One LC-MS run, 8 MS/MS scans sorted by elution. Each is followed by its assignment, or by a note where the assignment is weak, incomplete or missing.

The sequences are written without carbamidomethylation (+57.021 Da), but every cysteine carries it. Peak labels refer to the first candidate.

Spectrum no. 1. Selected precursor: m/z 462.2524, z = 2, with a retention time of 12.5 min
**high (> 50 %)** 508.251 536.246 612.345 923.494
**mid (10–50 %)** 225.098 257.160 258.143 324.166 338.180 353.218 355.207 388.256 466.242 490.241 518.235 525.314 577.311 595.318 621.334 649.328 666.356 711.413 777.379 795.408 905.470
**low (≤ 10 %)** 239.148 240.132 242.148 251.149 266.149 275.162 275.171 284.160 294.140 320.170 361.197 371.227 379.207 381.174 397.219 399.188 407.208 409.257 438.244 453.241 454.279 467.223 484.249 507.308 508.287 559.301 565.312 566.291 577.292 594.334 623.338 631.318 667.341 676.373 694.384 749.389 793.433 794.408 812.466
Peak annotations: [(275.171, "y2 +QK"), (388.256, "y3 +L"), (525.314, "y4 +H"), (612.345, "y5 +S"), (711.413, "y6 +V"), (812.466, "y7 +T"), (399.188, "b4"), (536.246, "b5 +H"), (649.328, "b6 +L"), (777.379, "b7 +Q"), (257.160, "y2-18"), (258.143, "y2-17"), (371.227, "y3-17"), (508.287, "y4-17"), (594.334, "y5-18"), (595.318, "y5-17"), (694.384, "y6-17"), (294.140, "b3-18"), (381.174, "b4-18"), (518.235, "b5-18"), (631.318, "b6-18"), (284.160, "a3"), (508.251, "a5"), (621.334, "a6"), (749.389, "a7"), (453.241, "prec-18(2+)"), (923.494, "prec"), (225.098, "SH internal"), (242.148, "LQ internal"), (251.149, "HL internal"), (320.170, "SHL-18 internal"), (324.166, "VSH internal"), (338.180, "SHL internal"), (379.207, "HLQ internal"), (466.242, "SHLQ internal")]
Peptide candidates:
#1 (pyro)-ETVSHLQK (strong, 90%)
Precursor mass error: +3.3 ppm | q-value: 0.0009

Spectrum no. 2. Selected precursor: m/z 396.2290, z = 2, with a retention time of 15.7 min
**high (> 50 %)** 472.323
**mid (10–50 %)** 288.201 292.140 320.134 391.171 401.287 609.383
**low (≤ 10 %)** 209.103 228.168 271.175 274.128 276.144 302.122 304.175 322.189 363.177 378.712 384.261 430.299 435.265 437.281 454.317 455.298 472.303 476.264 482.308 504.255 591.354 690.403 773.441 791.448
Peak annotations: [(288.201, "y2 +LR"), (401.287, "y3 +I"), (472.323, "y4 +A"), (609.383, "y5 +H"), (320.134, "b3 +(pyro)-EAH"), (391.171, "b4 +A"), (504.255, "b5 +I"), (271.175, "y2-17"), (384.261, "y3-17"), (455.298, "y4-17"), (302.122, "b3-18"), (292.140, "a3"), (363.177, "a4"), (476.264, "a5"), (791.448, "prec"), (209.103, "AH internal"), (322.189, "HAI internal")]
Peptide candidates:
#1 (pyro)-EAHAILR (moderate, 65%)
#2 (pyro)-EAHALLR (very weak, 5%)
The I/L forms fit the peaks equally well.

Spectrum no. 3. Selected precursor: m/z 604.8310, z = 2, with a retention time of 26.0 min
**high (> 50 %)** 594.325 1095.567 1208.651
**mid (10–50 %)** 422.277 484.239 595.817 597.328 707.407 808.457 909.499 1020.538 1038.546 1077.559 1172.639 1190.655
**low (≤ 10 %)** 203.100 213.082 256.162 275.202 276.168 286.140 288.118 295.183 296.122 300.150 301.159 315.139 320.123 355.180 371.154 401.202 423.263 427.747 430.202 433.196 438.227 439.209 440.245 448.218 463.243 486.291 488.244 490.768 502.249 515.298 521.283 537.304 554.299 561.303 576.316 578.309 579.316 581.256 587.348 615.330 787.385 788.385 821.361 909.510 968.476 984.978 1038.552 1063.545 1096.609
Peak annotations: [(422.277, "y3 +FKK"), (537.304, "y4 +D"), (594.325, "y5 +G"), (707.407, "y6 +L"), (808.457, "y7 +T"), (909.499, "y8 +T"), (1038.546, "y9 +E"), (1095.567, "y10 +G"), (300.150, "b3 +IGE"), (401.202, "b4 +T"), (502.249, "b5 +T"), (615.330, "b6 +L"), (787.385, "b8 +GD"), (576.316, "y5-18"), (1020.538, "y9-18"), (1077.559, "y10-18"), (484.239, "b5-18"), (597.328, "b6-18"), (595.817, "prec-18(2+)"), (1208.651, "prec"), (276.168, "FK internal"), (286.140, "LGD internal"), (288.118, "GET internal"), (320.123, "GDF internal"), (448.218, "GDFK internal")]
Peptide candidates:
#1 IGETTLGDFKK (very strong, 99%)
Precursor mass error: +2.1 ppm | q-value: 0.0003

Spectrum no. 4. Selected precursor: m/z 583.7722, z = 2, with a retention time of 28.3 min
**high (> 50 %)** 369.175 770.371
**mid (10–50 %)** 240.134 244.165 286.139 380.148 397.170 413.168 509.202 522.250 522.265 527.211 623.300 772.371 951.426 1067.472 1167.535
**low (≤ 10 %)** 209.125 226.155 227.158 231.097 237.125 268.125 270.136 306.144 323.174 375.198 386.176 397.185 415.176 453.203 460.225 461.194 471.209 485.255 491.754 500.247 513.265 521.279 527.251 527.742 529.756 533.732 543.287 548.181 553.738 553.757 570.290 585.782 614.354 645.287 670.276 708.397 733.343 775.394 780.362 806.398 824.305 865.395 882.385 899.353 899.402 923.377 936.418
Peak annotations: [(244.165, "y2 +PK"), (522.250, "y4 +YD"), (623.300, "y5 +T"), (770.371, "y6 +F"), (899.402, "y7 +E"), (1067.472, "y9 +D(-h2o)A"), (268.125, "b3 +VD(-h2o)A"), (397.170, "b4 +E"), (645.287, "b6 +FT"), (923.377, "b8 +YD"), (226.155, "y2-18"), (882.385, "y7-17"), (240.134, "a3"), (369.175, "a4"), (527.211, "FTYD internal")]
Peptide candidates:
#1 VD(-h2o)AEFTYDPK (weak, 60%)
#2 VDAE(-h2o)FTYDPK (very weak, 30%)
Positional isomers that this scan does not fully resolve.

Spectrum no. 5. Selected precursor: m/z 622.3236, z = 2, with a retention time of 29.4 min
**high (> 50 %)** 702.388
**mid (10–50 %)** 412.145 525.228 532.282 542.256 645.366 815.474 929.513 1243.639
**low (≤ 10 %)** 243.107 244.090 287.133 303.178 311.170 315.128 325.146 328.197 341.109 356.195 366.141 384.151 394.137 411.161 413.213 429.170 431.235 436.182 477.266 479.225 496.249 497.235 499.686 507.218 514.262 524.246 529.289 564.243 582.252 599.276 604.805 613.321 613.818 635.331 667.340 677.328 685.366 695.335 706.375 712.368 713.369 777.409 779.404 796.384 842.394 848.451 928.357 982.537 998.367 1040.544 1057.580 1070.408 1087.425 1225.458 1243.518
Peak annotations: [(303.178, "y3 +AGR"), (431.235, "y4 +Q"), (532.282, "y5 +T"), (645.366, "y6 +L"), (702.388, "y7 +G"), (815.474, "y8 +L"), (929.513, "y9 +N"), (1057.580, "y11 +GA"), (529.289, "y11(2+)"), (244.090, "b3 +GEG"), (315.128, "b4 +A"), (429.170, "b5 +N"), (542.256, "b6 +L"), (599.276, "b7 +G"), (712.368, "b8 +L"), (685.366, "y7-17"), (982.537, "y10-18"), (1040.544, "y11-17"), (411.161, "b5-18"), (412.145, "b5-17"), (524.246, "b6-18"), (525.228, "b6-17"), (582.252, "b7-17"), (695.335, "b8-17"), (796.384, "b9-17"), (287.133, "a4"), (514.262, "a6"), (613.321, "prec-18(2+)"), (613.818, "prec-17(2+)"), (1243.639, "prec"), (243.107, "GAN internal"), (356.195, "GANL internal")]
Peptide candidates:
#1 GEGANLGLTQAGR (very strong, 99%)
Precursor mass error: +0.8 ppm | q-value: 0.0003

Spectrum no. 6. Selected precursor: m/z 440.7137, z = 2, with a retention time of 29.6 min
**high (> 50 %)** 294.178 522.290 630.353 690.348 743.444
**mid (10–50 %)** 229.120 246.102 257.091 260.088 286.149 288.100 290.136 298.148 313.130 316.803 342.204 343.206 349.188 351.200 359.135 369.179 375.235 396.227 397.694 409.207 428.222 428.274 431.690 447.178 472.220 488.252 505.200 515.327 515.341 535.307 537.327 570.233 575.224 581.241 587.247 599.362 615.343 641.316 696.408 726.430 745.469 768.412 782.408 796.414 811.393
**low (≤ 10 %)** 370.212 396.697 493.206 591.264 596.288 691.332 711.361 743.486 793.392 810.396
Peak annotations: [(294.178, "y2 +FK"), (409.207, "y3 +D"), (522.290, "y4 +I"), (811.393, "y7 +MSA"), (288.100, "b3 +S(-h2o)MS"), (359.135, "b4 +A"), (472.220, "b5 +I"), (587.247, "b6 +D"), (793.392, "y7-18")]
Peptide candidates:
#1 S(-h2o)MSAIDFK (weak, 50%)
#2 SMS(-h2o)AIDFK (very weak, 35%)
Positional isomers that this scan does not fully resolve.

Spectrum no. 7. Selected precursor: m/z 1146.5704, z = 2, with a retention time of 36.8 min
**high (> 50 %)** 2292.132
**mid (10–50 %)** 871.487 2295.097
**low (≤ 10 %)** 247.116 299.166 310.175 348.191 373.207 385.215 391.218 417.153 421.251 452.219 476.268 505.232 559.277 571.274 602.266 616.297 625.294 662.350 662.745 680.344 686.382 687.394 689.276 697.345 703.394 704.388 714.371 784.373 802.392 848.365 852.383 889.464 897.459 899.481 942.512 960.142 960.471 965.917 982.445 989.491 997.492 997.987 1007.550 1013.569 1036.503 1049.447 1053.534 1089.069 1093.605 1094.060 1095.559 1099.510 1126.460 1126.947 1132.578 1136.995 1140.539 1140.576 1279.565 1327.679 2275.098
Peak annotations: [(476.268, "y4"), (703.394, "y7 +GAV"), (871.487, "y9 +PA"), (942.512, "y10 +A"), (1013.569, "y11 +A"), (1327.679, "y14 +ANE"), (960.471, "y20(2+)"), (373.207, "b4"), (559.277, "b6 +N(deam)A"), (616.297, "b7 +G"), (802.392, "b9 +VS"), (1036.503, "b11 +YA"), (1279.565, "b13 +NE"), (1094.060, "y23-18(2+)"), (697.345, "b8-18"), (784.373, "b9-18"), (2292.132, "prec")]
Peptide candidates:
#1 STLAN(deam)AGVSYANEAAPAGAVAVMR (strong, 85%)
Precursor mass error: +2.0 ppm | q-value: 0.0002

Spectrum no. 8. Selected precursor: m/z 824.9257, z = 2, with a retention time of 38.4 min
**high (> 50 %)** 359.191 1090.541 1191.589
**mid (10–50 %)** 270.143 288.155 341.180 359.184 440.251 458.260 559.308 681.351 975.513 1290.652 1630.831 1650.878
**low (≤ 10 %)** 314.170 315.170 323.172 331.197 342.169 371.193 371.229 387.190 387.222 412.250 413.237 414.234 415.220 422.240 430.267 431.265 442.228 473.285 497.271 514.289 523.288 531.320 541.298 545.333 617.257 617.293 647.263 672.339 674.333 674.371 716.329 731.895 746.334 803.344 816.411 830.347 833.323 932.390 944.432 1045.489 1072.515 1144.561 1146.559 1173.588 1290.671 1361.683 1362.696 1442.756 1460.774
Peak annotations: [(545.333, "y5"), (674.371, "y6 +E"), (975.513, "y9 +AT(-h2o)F"), (1090.541, "y10 +D"), (1191.589, "y11 +T"), (1290.652, "y12 +V"), (1361.683, "y13 +A"), (681.351, "y13(2+)"), (1460.774, "y14 +V"), (288.155, "b3 +STV"), (359.191, "b4 +A"), (458.260, "b5 +V"), (559.308, "b6 +T"), (674.333, "b7 +D"), (1173.588, "y11-18"), (672.339, "y13-18(2+)"), (1442.756, "y14-18"), (270.143, "b3-18"), (341.180, "b4-18"), (440.251, "b5-18"), (541.298, "b6-18"), (331.197, "a4"), (430.267, "a5"), (816.411, "prec-17(2+)"), (371.229, "TVAV internal"), (387.190, "AVTD internal"), (1362.696, "y13+i")]
Peptide candidates:
#1 STVAVTDAT(-h2o)FEADVLK (strong, 85%)
Precursor mass error: +0.8 ppm | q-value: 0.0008

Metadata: organism=Caulobacter vibrioides NA1000. Experimental condition: strain: NA1000; material: whole cells. Enzyme used for proteolysis: trypsin. Instrument of acquisition: timsTOF Pro.